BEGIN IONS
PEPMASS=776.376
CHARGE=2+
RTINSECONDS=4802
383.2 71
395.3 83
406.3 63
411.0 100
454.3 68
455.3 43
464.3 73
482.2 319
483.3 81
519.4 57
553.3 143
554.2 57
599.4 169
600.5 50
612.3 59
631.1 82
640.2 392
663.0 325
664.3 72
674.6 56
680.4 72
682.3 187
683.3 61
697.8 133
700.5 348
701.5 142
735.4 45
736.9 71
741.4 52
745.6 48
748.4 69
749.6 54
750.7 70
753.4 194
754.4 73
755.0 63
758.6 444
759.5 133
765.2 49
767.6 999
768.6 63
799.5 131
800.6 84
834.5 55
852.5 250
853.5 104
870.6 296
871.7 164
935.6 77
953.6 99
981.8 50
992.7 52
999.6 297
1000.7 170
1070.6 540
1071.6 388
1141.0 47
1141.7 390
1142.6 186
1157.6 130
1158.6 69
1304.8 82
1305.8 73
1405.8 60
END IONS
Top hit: GTDHAAEAVTGFFTK, 99%
Mods: none | Intensity explained: 77% | Source protein: NH(3)-dependent NAD(+) synthetase (nadE, P08164) | Location: 157-171 | Taxon: Bacillus subtilis | Precursor neutral mass: 1550.737 Da
What each peak is: 383.2 [a4]; 395.3 [y3]; 454.3 [a5]; 464.3 [b5-H2O]; 482.2 [b5]; 483.3 [b5 iso1]; 553.3 [b6]; 554.2 [b6 iso1]; 599.4 [y5]; 600.5 [y5 iso1]; 631.1 [y12-H2O++]; 640.2 [y12++]; 664.3 [b7-H2O]; 682.3 [b7]; 697.8 [y13++]; 700.5 [y6]; 701.5 [y6 iso1]; 735.4 [b8-H2O]; 753.4 [b8]; 754.4 [b8 iso1]; 767.6 [precursor-H2O++]; 799.5 [y7]; 800.6 [y7 iso1]; 834.5 [b9-H2O]; 852.5 [b9 or y8-H2O]; 870.6 [y8]; 871.7 [y8 iso1]; 935.6 [b10-H2O]; 953.6 [b10]; 992.7 [b11-H2O]; 999.6 [y9]; 1000.7 [y9 iso1]; 1070.6 [y10]; 1071.6 [y10 iso1]; 1141.7 [y11]; 1142.6 [y11 iso1]; 1157.6 [b12]; 1158.6 [b12 iso1]; 1304.8 [b13]; 1305.8 [b13 iso1]; 1405.8 [b14]

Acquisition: The sample is from Bacillus subtilis subsp. subtilis str. 168. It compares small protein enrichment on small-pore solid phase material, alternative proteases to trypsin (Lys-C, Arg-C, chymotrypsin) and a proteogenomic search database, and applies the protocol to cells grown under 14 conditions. Sample conditions: strain: 168 trp+; material: cells; extract: trypsin digest; method: LTQ Orbitrap Elite, CID. For digestion, trypsin was used. Fragmentation by CID. Low-resolution MS/MS; allow 0.5 m/z on fragment masses.